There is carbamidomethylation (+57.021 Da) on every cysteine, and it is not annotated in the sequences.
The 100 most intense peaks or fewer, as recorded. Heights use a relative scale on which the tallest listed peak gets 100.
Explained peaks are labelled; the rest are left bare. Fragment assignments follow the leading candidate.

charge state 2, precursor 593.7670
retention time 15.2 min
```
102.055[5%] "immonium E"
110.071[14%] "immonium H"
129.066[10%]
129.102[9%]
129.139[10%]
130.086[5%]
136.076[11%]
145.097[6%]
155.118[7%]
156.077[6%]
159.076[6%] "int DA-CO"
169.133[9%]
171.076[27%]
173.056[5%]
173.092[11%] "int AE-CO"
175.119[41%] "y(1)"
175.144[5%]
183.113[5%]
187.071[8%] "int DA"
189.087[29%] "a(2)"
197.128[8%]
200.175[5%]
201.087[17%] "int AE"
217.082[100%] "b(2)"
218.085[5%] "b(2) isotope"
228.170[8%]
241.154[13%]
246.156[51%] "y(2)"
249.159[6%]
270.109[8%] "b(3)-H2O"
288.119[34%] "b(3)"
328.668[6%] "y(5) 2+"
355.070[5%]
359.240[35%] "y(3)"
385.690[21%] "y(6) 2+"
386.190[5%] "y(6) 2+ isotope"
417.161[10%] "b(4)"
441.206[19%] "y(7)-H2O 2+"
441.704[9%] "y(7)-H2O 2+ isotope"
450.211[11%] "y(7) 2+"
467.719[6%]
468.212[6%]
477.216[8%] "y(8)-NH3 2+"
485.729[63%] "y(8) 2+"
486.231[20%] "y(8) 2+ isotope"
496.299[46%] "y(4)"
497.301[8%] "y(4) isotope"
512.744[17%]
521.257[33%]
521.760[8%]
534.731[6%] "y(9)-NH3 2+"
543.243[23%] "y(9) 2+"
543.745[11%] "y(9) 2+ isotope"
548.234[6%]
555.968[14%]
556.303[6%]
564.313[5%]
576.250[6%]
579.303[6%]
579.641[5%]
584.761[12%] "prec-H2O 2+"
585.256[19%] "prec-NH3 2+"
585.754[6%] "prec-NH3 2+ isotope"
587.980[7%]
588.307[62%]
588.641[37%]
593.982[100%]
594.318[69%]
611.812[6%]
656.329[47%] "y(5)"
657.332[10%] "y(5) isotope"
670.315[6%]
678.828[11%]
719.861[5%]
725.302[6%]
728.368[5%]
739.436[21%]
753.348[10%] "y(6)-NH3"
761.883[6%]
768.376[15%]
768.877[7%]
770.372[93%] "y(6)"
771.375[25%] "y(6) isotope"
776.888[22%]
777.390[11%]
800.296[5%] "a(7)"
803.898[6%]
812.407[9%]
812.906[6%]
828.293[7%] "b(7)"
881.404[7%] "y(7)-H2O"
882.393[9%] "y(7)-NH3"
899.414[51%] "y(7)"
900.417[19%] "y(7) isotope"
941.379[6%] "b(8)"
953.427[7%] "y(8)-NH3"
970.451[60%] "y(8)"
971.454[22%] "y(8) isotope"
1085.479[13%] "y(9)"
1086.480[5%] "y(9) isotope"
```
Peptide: TDAENCHLAR
ID confidence: 0.99
Explained intensity: 61%
Bonds covered: 9 of 9
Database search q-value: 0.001
Taxon: Bos taurus
Cleavage: one end was not made by the enzyme

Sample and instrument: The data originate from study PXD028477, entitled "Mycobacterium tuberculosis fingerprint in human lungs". Species listed for the study: Homo sapiens and Mycobacterium tuberculosis H37Rv. Conditions of this sample: material: exhaled breath condensate; extract: total protein, trypsin digest. Digestion: trypsin. Measurements were performed with Q Exactive HF-X as the instrument.